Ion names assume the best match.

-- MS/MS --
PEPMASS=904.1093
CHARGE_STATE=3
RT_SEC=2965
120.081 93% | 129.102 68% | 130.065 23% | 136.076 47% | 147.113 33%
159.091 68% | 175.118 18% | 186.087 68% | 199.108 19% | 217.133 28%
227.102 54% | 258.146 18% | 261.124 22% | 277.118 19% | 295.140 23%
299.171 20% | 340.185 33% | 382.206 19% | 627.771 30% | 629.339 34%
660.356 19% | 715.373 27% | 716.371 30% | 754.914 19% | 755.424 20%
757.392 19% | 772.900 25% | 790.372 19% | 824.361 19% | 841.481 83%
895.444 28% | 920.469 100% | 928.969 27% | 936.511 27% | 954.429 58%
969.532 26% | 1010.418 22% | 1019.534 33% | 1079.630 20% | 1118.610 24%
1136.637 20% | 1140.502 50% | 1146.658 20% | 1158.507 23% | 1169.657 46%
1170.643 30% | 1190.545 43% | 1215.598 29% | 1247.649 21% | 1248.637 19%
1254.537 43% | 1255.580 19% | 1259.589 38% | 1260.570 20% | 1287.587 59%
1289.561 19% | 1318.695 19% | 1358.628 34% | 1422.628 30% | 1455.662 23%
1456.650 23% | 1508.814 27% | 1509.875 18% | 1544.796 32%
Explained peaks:
147.11 y1
936.51 y8
1146.66 y10
1544.80 y14
772.90 y14^2
928.97 y17^2
129.10 y1-18
258.15 y2-18
629.34 y11-18^2
715.37 y13-18^2
920.47 y17-17^2
340.19 int. EPL
120.08 imm. F
Top candidate: GM(+15.99)FEM(+15.99)LIPSQPGDEPLPHDVLVEK, 0.60
Measured neutral mass: 2709.306 Da
Another precursor seems to contribute: DRPNPSTGEWFPAPFDASSVDNM(+15.99)R/3 at m/z 903.74, with y1 175.12, y7 824.36, b9 954.43, y9 1010.42, b10 1140.50, y11 1254.54, y13 1422.63, b13 1455.66

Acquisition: The sample under study is from Arabidopsis thaliana. The enzyme used for digestion was trypsin. Fragmentation by HCD; spectra measured on Orbitrap Exploris 480.